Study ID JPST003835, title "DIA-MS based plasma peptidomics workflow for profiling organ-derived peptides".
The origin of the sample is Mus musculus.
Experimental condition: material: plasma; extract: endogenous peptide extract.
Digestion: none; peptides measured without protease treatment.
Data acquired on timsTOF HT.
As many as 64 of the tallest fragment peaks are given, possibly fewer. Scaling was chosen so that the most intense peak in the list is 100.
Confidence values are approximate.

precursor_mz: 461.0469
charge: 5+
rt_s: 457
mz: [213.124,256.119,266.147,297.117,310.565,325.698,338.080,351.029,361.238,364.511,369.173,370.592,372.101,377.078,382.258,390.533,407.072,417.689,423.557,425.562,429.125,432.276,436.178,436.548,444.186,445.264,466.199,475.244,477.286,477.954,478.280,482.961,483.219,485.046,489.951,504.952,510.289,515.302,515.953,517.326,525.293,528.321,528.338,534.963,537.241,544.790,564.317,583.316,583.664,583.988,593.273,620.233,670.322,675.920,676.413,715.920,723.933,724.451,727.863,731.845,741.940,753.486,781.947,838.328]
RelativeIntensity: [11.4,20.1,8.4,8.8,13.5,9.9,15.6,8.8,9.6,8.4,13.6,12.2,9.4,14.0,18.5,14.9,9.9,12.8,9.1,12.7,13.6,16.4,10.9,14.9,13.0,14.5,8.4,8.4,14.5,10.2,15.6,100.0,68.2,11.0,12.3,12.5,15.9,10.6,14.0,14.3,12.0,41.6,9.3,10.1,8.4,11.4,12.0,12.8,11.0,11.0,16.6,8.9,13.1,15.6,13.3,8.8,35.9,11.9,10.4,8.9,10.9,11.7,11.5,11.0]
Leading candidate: [-17.0265]-QKENAGEDPGLARQAPKPRKQ [0.90]
PTMs: cyclisation to pyroglutamate on the N-terminus; Chemical formula: C97H161N33O32; Calculated mass: 2300.1985 Da; Cleavages seen: 7 of 20; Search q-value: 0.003; Protein match: Dermcidin (DCD, P81605)
Peak annotations:
ion	m/z
y4	528.321
y6 +PK	753.486
y13^2+	723.933
y13^3+	482.961
y15^3+ +ED	564.317
y16^3+ +G	583.316
b3 +[-17.0265]-QKE	369.173
b4 +N	483.219
b4-NH3	466.199
b5-NH3	537.241
b6-H2O	593.273
b8-NH3	838.328